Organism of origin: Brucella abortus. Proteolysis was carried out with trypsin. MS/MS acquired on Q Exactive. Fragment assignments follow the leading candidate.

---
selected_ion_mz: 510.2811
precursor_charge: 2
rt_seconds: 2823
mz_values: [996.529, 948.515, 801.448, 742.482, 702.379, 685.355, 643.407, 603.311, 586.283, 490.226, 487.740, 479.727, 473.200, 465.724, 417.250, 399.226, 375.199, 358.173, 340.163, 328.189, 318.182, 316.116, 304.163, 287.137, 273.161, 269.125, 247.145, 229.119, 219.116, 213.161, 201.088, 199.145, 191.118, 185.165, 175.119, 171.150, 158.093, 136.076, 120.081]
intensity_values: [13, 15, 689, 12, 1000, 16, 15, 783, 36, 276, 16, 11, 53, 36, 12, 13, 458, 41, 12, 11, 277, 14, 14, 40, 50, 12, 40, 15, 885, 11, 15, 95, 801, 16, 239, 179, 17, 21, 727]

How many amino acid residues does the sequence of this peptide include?
Residue count: 9.

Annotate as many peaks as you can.
175.119: y1 +R | 304.163: y2 +E | 375.199: y3 +A | 490.226: y4 +D | 603.311: y5 +L | 702.379: y6 +V | 801.448: y7 +V | 948.515: y8 +F | 219.116: b2 +AF | 318.182: b3 +V | 417.250: b4 +V | 158.093: y1-17 | 287.137: y2-17 | 358.173: y3-17 | 473.200: y4-17 | 586.283: y5-17 | 685.355: y6-17 | 191.118: a2 | 171.150: internal-VV-28 | 185.165: internal-VL-28 | 199.145: internal-VV | 201.088: internal-AE | 213.161: internal-VL | 229.119: internal-LD | 247.145: internal-FV | 316.116: internal-DAE | 328.189: internal-VLD | 399.226: internal-VLDA | 120.081: F immonium

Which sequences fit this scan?
AFVVLDAER (firm)

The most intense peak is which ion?
The peak at m/z 702.379 comes from y6, that is, the last 6 residues (VLDAER), charge 1+.

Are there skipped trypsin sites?
There are none.

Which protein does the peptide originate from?
Glycine--tRNA ligase beta subunit (glyS, Q57EW1), residues 216 to 224.

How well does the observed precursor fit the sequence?
The theoretical m/z is 510.2796, which gives an error of +2.8 ppm.